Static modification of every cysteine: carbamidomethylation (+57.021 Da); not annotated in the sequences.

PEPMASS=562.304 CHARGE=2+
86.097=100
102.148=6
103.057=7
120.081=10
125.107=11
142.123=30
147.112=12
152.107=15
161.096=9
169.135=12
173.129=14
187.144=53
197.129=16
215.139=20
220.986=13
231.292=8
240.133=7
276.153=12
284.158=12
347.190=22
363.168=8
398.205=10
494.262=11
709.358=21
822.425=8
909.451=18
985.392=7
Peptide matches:
#1 LTSLNTFAEK	almost certain
Elemental formula: C50H82N12O17; Protein match: Probable purine biosynthesis transcriptional regulator PurR (purR, P65832); Organism: Streptococcus pneumoniae; Neutral mass: 1122.593 Da; Order not shown by the fragments: L1-T2, N5-T6
Explained peaks:
86.097 L/I immonium
120.081 F immonium
147.112 y1
187.144 a2
197.129 b2-H2O
215.139 b2
276.153 y2
284.158 b3-H2O
347.190 y3
494.262 y4
709.358 y6
822.425 y7
909.451 y8

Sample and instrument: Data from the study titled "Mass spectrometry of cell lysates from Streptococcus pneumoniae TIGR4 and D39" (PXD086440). Species listed for the study: Streptococcus pneumoniae TIGR4 and Streptococcus pneumoniae D39. Proteolysis: trypsin. Analysis was carried out on Q Exactive HF.